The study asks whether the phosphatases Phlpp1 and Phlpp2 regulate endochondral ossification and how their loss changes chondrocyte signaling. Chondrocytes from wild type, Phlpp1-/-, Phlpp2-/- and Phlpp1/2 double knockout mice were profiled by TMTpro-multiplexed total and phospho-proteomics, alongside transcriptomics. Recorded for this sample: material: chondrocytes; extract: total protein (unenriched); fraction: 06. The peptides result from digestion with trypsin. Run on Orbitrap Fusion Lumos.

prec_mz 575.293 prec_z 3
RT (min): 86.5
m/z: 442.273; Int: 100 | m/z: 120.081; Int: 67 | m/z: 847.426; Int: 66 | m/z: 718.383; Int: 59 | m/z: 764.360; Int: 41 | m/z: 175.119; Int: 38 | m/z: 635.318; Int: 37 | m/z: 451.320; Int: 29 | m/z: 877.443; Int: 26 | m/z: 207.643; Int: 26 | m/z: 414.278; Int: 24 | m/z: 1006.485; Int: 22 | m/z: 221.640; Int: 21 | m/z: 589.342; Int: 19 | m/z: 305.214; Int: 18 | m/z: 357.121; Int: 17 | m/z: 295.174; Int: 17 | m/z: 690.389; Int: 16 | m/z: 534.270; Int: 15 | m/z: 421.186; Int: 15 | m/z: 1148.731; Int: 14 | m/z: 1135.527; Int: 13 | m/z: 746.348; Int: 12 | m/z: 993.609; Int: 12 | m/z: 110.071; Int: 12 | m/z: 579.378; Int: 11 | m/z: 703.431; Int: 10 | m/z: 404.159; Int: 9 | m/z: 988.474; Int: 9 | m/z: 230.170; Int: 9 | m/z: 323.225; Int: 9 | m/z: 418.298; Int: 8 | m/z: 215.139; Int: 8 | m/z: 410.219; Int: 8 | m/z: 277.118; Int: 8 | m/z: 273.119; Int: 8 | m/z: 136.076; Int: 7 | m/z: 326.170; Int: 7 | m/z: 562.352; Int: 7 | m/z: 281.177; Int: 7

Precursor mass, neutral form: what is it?
A neutral mass of 1722.857 Da follows from (m/z − 1.00728) × 3.

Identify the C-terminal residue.
R = arginine.

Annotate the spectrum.
y1 +R 175.119
y3 +MD 421.186
y4 +I 534.270
y5 +T 635.318
y6 +E 764.360
y7 +L 877.443
y8 +E 1006.485
y9 +E 1135.527
b1 +[TMTpro]-H 442.273
b1++ 221.640
b2 +F 589.342
b2++ 295.174
b3 +E 718.383
b4 +E 847.426
y2-NH3 273.119
y3-NH3 404.159
y6-H2O 746.348
y8-H2O 988.474
a1 414.278
a3 690.389
internal TI 215.139
internal FE 277.118
H immonium 110.071
F immonium 120.081
intact tag 305.214

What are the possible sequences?
[TMTpro]-HFEELETIMDR
How sure: very strong

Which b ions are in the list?
b1, b2, b3 and b4.